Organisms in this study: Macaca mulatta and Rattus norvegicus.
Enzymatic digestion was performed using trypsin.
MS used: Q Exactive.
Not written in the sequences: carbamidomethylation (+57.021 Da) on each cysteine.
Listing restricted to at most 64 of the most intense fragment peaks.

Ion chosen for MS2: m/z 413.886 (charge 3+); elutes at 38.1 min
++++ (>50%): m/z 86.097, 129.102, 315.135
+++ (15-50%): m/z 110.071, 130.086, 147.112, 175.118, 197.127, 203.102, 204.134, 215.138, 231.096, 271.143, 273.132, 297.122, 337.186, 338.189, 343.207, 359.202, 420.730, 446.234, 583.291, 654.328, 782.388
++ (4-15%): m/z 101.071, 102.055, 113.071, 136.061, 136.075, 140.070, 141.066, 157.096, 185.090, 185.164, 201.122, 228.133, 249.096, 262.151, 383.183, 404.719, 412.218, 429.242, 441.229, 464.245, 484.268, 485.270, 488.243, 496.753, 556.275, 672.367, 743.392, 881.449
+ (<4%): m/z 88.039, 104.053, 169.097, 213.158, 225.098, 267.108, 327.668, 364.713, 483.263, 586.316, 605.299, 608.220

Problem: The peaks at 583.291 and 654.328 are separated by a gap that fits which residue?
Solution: The distance between the peaks is 71.037, which fits the residue mass of alanine (A), 71.037.

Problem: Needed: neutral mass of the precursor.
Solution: Using (m/z − 1.00728) × 3, the mass is 1238.636 Da.

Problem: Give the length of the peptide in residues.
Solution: Peptide length = 11 residues.

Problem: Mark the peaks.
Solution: 101.071: Imm-Q, 102.055: Imm-E, 110.071: Imm-H, 175.118: y1, 262.151: y2, 327.668: y6^2, 359.202: y3, 383.183: y7-17^2, 441.229: b8^2, 446.234: y4, 496.753: y9-18^2, 556.275: y10^2, 583.291: y5, 586.316: b5, 654.328: y6, 782.388: y7, 881.449: b8

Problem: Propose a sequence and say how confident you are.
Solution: KTEVQAHSPSR
Estimated confidence: 0.99